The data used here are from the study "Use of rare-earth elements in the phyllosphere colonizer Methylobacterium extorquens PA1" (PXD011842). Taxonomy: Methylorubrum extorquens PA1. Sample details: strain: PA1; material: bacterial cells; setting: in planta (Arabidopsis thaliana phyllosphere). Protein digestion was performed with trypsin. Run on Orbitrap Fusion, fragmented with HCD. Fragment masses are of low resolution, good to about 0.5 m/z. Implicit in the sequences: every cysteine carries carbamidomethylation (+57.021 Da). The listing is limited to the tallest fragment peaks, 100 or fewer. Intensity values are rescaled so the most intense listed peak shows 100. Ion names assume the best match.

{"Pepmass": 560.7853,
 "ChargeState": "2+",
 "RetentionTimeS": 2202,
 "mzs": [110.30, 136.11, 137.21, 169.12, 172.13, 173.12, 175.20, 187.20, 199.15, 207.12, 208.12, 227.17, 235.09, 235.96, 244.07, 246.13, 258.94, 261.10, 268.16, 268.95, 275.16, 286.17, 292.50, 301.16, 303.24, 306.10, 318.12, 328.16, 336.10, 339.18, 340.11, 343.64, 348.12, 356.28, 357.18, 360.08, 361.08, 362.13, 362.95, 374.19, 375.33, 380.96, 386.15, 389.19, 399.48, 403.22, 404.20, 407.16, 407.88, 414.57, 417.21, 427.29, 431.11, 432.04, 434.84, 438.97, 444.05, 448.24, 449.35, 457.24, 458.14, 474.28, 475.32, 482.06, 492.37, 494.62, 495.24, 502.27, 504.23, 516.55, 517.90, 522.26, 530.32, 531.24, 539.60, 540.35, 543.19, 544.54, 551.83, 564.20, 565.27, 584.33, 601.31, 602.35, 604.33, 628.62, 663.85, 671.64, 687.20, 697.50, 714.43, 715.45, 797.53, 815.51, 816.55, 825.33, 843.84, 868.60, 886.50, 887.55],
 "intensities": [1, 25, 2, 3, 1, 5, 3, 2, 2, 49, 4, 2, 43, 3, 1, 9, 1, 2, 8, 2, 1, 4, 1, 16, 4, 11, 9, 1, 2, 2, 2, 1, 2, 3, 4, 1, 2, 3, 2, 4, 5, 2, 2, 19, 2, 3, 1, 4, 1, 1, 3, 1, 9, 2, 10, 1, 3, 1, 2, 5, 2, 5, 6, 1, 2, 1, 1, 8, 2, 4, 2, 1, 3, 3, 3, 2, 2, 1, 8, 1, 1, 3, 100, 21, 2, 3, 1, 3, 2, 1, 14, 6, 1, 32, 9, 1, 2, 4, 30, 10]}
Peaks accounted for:
175.20: y1
246.13: y2
375.33: y3
601.31: y5
301.16: y5 2+
714.43: y6
815.51: y7
886.50: y8
235.09: b2
306.10: b3
407.16: b4
357.18: y3-H2O
584.33: y5-NH3
434.84: y8-H2O 2+
389.19: b4-H2O
502.27: b5-H2O
207.12: a2
551.83: parent-H2O 2+
136.11: Y immonium
602.35: y5 isotope
715.45: y6 isotope
816.55: y7 isotope
887.55: y8 isotope
Proposed sequence: AYATLPEEAR (99%)
Modifications: none
Calculated mass: 1119.5560 Da
Matched intensity: 70%
Cleavages seen: 7 of 9
Source protein: Translation initiation factor 2 (TK0001_5588, A0A2N9AXV3)
Position in protein: 719-728
Protein's organism: Methylorubrum extorquens
Observed mass: 1119.556 Da